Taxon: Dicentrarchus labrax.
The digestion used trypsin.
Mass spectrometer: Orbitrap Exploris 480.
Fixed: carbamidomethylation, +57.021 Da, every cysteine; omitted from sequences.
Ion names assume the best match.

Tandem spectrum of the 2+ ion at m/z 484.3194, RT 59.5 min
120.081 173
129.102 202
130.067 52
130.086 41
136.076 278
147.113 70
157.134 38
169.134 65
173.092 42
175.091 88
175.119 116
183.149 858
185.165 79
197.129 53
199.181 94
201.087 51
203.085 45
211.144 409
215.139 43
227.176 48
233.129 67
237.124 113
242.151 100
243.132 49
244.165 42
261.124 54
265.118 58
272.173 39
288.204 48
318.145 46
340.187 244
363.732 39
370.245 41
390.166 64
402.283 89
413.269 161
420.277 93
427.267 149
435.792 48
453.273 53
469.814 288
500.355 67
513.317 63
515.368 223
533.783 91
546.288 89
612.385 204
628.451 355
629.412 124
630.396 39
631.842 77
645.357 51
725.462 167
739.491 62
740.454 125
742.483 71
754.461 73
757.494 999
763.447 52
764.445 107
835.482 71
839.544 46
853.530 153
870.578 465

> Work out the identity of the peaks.
y1-18 (129.102) | y1-17 (130.086) | y1 (147.113) | a2 (183.149) | int(II-28) (199.181) | b2 (211.144) | int(II) (227.176) | b3 (340.187) | y6-18^2 (370.245) | y3 (402.283) | y7^2 (435.792) | b4 (453.273) | y4 (515.368) | y5 (628.451) | y6 (757.494) | y7 (870.578)

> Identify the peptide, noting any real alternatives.
PLEIIVRK
Est. probability: 99%

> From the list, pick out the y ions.
y1, y3, y4, y5, y6 and y7.

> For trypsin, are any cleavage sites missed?
1 altogether: after R7.

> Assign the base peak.
The ion observed at m/z 757.494 is y6. It represents the last 6 residues (EIIVRK), charge 1+.